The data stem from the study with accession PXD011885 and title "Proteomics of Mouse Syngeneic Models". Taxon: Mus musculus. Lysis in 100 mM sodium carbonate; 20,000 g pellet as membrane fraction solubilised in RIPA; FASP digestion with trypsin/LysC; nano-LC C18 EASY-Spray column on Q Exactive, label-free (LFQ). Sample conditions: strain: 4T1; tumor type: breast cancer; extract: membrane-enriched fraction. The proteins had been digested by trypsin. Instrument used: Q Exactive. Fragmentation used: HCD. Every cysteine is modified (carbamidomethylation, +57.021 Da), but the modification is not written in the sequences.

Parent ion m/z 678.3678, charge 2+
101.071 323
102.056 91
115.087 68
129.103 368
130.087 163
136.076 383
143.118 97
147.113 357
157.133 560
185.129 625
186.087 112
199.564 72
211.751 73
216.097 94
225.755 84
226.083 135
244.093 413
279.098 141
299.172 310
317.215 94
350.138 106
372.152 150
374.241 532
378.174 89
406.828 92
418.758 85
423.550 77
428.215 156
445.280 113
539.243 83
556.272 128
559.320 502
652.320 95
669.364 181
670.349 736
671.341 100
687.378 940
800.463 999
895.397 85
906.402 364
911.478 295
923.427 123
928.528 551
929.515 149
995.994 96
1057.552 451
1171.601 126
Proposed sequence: LANEQIQNAGGLK, near certain
Modifications: none; Theoretical neutral mass: 1354.7205 Da; Precursor error: +0.4 ppm; Intensity explained: 74%; Protein match: Anthrax toxin receptor 2 (Antxr2, Q6DFX2); Location: 126-138; Protein's organism: Mus musculus; Measured neutral mass: 1354.721 Da
Peak identities: {"y(1)": 147.113, "y(3)": 317.215, "y(4)": 374.241, "y(5)": 445.280, "y(6)": 559.320, "y(7)": 687.378, "y(8)": 800.463, "y(9)": 928.528, "y(11)": 1171.601, "b(2)": 185.129, "b(3)": 299.172, "b(4)": 428.215, "b(5)": 556.272, "b(6)": 669.364, "y(1)-18": 129.103, "y(1)-17": 130.087, "y(7)-17": 670.349, "b(5)-17": 539.243, "a(2)": 157.133, "internal AN": 186.087, "internal NE-28": 216.097, "internal NE-18": 226.083, "internal NE": 244.093, "internal NEQ": 372.152, "immonium Q": 101.071, "immonium E": 102.056}